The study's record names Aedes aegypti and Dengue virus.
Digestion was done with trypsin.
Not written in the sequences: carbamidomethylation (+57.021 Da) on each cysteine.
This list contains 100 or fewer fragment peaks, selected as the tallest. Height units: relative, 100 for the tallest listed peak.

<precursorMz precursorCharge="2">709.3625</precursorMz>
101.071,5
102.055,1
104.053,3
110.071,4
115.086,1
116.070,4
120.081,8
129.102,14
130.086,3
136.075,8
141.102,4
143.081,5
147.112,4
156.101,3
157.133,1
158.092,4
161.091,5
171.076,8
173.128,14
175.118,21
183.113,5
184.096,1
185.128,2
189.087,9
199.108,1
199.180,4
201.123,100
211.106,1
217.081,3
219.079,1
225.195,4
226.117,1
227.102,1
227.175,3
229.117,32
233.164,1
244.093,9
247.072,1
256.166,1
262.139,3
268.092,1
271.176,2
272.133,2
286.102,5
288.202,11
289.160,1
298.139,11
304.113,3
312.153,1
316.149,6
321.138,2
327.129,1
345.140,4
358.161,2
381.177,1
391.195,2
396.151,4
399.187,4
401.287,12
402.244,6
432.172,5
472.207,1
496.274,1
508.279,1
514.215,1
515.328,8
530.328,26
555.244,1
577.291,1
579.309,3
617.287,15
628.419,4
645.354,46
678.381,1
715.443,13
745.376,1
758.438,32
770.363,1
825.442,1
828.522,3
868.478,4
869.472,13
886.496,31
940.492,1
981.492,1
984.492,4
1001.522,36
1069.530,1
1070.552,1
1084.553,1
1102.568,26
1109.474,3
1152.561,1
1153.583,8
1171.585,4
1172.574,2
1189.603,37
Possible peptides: {"DLSTDQIDEILR": "almost certain"}
Modifications: none; Calculated mass: 1416.7096 Da; Residues the ladder does not order: D1-L2
Fragment assignments: 101.071 = immonium Q, 102.055 = immonium E, 158.092 = y(1)-NH3, 161.091 = ST-CO internal, 171.076 = ST-H2O internal, 175.118 = y(1), 189.087 = ST internal, 199.180 = IL-CO internal, 201.123 = a(2), 211.106 = b(2)-H2O, 217.081 = TD internal, 227.175 = IL internal, 229.117 = b(2), 244.093 = DQ internal, 271.176 = y(2)-NH3, 286.102 = STD-H2O internal, 288.202 = y(2), 298.139 = b(3)-H2O, 304.113 = STD internal, 316.149 = b(3), 327.129 = TDQ-H2O internal, 345.140 = TDQ internal, 358.161 = IDE internal, 399.187 = b(4)-H2O, 401.287 = y(3), 432.172 = STDQ internal, 514.215 = b(5)-H2O, 530.328 = y(4), 645.354 = y(5), 758.438 = y(6), 868.478 = y(7)-H2O, 869.472 = y(7)-NH3, 886.496 = y(7), 984.492 = y(8)-NH3, 1001.522 = y(8), 1084.553 = y(9)-H2O, 1102.568 = y(9), 1171.585 = y(10)-H2O, 1172.574 = y(10)-NH3, 1189.603 = y(10)